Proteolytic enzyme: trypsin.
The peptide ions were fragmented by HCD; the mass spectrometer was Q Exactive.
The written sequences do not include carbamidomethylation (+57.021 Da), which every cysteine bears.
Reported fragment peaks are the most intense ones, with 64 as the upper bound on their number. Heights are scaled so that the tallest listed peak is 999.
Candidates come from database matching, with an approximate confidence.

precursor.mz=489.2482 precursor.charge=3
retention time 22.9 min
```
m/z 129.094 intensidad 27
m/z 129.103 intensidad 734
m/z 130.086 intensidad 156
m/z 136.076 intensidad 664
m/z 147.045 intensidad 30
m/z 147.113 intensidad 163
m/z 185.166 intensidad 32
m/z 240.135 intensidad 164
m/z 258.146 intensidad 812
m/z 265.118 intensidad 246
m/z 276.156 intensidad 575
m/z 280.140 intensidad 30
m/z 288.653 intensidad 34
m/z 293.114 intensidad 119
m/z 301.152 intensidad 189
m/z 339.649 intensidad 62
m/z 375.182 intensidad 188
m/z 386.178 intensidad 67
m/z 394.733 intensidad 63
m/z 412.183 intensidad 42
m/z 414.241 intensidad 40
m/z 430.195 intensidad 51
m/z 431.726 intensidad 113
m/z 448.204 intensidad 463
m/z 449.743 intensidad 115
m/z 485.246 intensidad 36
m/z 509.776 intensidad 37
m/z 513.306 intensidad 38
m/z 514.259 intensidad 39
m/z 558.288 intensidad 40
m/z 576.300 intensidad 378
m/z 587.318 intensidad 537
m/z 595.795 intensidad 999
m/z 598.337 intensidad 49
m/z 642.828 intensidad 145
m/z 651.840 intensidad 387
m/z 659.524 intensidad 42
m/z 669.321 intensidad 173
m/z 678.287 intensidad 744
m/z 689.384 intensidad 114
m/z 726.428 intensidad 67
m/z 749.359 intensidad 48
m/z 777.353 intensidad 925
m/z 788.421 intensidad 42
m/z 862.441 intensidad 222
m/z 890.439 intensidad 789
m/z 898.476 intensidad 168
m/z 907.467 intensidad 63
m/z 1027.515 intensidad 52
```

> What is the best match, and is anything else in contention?
YEGRGDVIKGDEK [almost certain]

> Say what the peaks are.
129.10 y1-H2O, 130.09 y1-NH3, 136.08 imm(Y), 147.11 y1, 258.15 y2-H2O, 265.12 a2, 276.16 y2, 280.14 y5-NH3²⁺, 288.65 y5²⁺, 293.11 b2, 301.15 int(KGD), 339.65 b6²⁺, 386.18 int(GRGD), 394.73 y7²⁺, 430.20 y4-H2O, 448.20 y4, 509.78 b9²⁺, 558.29 y5-H2O, 576.30 y5, 587.32 y11²⁺, 595.80 b11²⁺, 642.83 y12-H2O²⁺, 651.84 y12²⁺, 678.29 b6, 689.38 y6, 749.36 a7, 777.35 b7, 862.44 a8, 890.44 b8

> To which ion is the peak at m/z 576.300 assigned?
The annotation at m/z 576.300 is y5, which stands for the last 5 residues (KGDEK), charge 1+.

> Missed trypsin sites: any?
The peptide has 2, after R4 and K9.